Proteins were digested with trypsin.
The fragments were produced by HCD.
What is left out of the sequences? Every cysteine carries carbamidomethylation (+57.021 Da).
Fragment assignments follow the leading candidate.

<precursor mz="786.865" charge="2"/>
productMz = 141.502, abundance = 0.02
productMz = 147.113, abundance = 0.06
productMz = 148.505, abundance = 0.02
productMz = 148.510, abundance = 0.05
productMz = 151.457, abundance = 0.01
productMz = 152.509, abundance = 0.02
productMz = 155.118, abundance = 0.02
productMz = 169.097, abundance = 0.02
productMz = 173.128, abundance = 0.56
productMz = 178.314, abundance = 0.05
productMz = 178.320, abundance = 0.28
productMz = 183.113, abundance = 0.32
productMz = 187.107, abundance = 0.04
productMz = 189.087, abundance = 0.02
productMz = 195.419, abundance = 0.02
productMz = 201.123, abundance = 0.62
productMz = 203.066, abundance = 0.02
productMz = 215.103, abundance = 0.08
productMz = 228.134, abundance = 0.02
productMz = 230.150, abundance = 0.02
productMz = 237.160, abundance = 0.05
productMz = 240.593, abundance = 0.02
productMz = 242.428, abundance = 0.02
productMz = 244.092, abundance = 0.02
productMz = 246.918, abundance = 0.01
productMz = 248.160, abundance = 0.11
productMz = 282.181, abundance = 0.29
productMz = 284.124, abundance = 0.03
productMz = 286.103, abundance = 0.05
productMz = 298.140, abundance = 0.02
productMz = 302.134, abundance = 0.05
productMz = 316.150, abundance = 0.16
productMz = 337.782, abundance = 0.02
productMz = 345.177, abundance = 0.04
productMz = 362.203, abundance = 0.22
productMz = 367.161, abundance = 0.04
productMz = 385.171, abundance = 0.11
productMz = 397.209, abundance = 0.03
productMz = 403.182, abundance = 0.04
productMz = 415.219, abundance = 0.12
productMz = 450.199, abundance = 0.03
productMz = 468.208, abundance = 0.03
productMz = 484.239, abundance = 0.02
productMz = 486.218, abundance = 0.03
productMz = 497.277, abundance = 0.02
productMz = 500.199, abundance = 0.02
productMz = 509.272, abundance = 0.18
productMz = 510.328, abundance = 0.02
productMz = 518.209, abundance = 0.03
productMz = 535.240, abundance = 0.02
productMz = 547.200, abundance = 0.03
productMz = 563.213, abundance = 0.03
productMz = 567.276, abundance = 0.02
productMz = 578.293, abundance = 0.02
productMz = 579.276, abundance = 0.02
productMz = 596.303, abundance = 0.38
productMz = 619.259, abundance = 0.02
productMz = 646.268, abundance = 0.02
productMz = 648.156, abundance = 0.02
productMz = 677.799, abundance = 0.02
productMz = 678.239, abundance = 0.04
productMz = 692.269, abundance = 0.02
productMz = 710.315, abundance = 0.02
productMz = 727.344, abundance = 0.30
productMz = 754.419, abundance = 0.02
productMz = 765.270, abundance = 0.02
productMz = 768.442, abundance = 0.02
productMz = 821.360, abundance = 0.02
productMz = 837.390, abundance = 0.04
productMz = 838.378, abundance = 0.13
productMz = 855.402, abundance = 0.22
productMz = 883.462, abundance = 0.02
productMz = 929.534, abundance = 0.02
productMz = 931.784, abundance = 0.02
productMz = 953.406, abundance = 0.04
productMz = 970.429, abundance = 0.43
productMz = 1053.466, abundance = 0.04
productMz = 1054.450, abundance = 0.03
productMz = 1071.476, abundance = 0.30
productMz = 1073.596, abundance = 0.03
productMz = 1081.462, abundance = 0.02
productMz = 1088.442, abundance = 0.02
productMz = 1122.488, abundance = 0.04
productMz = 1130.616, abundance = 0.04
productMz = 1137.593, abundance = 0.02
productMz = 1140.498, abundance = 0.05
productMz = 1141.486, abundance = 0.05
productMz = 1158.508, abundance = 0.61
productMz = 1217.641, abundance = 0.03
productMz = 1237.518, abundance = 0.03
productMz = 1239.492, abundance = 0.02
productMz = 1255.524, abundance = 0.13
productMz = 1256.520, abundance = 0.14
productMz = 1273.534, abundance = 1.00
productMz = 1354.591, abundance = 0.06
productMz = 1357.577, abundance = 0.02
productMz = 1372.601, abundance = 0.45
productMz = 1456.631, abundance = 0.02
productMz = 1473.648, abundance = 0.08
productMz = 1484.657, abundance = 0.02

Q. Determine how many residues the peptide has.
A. Peptide length = 14 residues.

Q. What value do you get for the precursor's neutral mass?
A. 1571.715 Da. Working: subtract the proton mass 1.00728 from the m/z, then multiply by 2.

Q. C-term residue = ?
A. Residue: lysine (K).

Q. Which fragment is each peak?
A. y1 147.113; a2 173.128; b2-H2O 183.113; int. VD-CO 187.107; int. ST 189.087; b2 201.123; int. DS 203.066; int. VD 215.103; y2-H2O 230.150; int. DQ 244.092; y2 248.160; b3-H2O 282.181; int. VDS-H2O 284.124; int. TVD-H2O 298.140; int. VDS 302.134; int. TVD 316.150; y3-NH3 345.177; y3 362.203; b4-H2O 397.209; int. TVDS 403.182; b4 415.219; int. SFNT 450.199; b5-H2O 484.239; y4 509.272; y5-H2O 578.293; y5-NH3 579.276; y5 596.303; y12-H2O²⁺ 677.799; y6-NH3 710.315; y6 727.344; y7-H2O 837.390; y7-NH3 838.378; y7 855.402; y8-NH3 953.406; y8 970.429; y9-H2O 1053.466; y9-NH3 1054.450; y9 1071.476; y10-H2O 1140.498; y10-NH3 1141.486; y10 1158.508; y11-H2O 1255.524; y11-H2O 13C 1256.520; y11 1273.534; y12-H2O 1354.591; y12 1372.601; y13-NH3 1456.631; y13 1473.648

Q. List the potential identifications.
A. VTVDSTDQMSFNTK
P(correct): 99%

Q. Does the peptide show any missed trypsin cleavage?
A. No site was missed.

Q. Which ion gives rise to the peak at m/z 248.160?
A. The ion y2 gives the peak at m/z 248.160; it corresponds to the last 2 residues (TK), charge 1+.

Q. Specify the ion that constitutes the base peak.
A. m/z 1273.534 is identified as y11, representing the last 11 residues (DSTDQMSFNTK), charge 1+.